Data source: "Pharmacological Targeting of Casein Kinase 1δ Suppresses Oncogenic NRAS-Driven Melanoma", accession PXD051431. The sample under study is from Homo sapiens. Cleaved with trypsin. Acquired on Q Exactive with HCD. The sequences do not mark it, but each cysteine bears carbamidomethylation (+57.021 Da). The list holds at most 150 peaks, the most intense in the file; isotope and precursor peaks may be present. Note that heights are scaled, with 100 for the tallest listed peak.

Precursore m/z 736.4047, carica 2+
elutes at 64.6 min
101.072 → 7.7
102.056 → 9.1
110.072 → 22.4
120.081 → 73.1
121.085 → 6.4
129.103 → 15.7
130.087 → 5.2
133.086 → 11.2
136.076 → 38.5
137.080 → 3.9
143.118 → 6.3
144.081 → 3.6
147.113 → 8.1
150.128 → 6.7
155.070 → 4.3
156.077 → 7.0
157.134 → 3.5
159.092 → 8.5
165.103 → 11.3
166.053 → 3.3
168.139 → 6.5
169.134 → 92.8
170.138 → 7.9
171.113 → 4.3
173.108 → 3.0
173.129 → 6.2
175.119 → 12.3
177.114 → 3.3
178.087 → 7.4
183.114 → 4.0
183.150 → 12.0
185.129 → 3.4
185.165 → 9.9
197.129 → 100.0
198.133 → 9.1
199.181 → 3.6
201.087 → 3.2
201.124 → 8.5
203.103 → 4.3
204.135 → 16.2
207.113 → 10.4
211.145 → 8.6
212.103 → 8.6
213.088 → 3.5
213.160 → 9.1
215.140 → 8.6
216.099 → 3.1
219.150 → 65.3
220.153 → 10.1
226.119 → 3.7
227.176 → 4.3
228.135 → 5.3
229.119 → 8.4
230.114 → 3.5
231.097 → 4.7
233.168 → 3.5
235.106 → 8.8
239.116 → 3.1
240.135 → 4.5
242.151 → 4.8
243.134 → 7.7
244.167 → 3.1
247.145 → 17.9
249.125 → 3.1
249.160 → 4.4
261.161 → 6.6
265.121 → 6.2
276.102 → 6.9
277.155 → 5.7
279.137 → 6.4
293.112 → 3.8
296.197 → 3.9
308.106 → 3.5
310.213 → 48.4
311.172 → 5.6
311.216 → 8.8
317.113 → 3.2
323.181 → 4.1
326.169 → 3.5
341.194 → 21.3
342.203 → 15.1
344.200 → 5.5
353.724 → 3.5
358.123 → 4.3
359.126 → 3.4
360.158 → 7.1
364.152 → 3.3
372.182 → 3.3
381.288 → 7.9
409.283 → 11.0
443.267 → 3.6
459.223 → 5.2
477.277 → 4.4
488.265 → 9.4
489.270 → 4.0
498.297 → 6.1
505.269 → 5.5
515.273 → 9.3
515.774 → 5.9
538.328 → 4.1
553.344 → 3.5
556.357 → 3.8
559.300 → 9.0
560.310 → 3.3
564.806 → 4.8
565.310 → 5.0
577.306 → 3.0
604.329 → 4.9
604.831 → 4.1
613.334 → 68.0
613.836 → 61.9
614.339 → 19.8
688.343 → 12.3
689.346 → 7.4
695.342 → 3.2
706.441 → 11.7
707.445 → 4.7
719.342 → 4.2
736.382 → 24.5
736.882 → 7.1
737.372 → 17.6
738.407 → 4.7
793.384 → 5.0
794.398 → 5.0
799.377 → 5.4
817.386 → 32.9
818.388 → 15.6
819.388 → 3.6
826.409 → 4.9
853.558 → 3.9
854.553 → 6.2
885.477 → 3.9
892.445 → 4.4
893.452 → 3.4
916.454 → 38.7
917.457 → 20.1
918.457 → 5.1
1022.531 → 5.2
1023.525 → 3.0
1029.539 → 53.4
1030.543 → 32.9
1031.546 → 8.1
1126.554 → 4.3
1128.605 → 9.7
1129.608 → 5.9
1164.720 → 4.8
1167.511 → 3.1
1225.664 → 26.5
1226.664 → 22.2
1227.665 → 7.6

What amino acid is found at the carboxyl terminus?
Lysine [K].

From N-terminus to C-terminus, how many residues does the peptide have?
13 residues long.

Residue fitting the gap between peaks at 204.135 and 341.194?
That is a gap of 137.059, so it matches histidine (H) (residue mass 137.059).

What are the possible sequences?
* FVPVLVEEAFHGK (0.99)

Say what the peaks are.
[(102.056, "imm E"), (110.072, "imm H"), (120.081, "imm F"), (121.085, "imm F isotope"), (129.103, "y1-18"), (130.087, "y1-17"), (147.113, "y1"), (169.134, "internal-VP-28"), (170.138, "internal-VP-28 isotope"), (185.165, "internal-VL-28"), (197.129, "internal-VP"), (198.133, "internal-VP isotope"), (201.087, "internal-EA"), (201.124, "internal-VE-28"), (204.135, "y2"), (213.160, "internal-VL"), (219.150, "a2"), (220.153, "a2 isotope"), (229.119, "internal-VE"), (247.145, "b2"), (296.197, "internal-VPV"), (310.213, "internal-PVL"), (311.216, "internal-PVL isotope"), (323.181, "y3-18"), (341.194, "y3"), (342.203, "internal-LVE"), (344.200, "b3"), (409.283, "internal-VPVL"), (443.267, "b4"), (488.265, "y4"), (489.270, "y4 isotope"), (515.273, "y9(2+)"), (515.774, "y9(2+) isotope"), (538.328, "internal-PVLVE"), (559.300, "y5"), (564.806, "y10(2+)"), (565.310, "y10(2+) isotope"), (604.329, "y11-18(2+)"), (604.831, "y11-18(2+) isotope"), (613.334, "y11(2+)"), (613.836, "y11(2+) isotope"), (614.339, "y11(2+) 2nd isotope"), (688.343, "y6"), (689.346, "y6 isotope"), (799.377, "y7-18"), (817.386, "y7"), (818.388, "y7 isotope"), (819.388, "y7 2nd isotope"), (916.454, "y8"), (917.457, "y8 isotope"), (918.457, "y8 2nd isotope"), (1029.539, "y9"), (1030.543, "y9 isotope"), (1031.546, "y9 2nd isotope"), (1128.605, "y10"), (1129.608, "y10 isotope"), (1225.664, "y11"), (1226.664, "y11 isotope"), (1227.665, "y11 2nd isotope")]

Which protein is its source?
Protein flightless-1 homolog (FLII, Q13045), residues 509 to 521.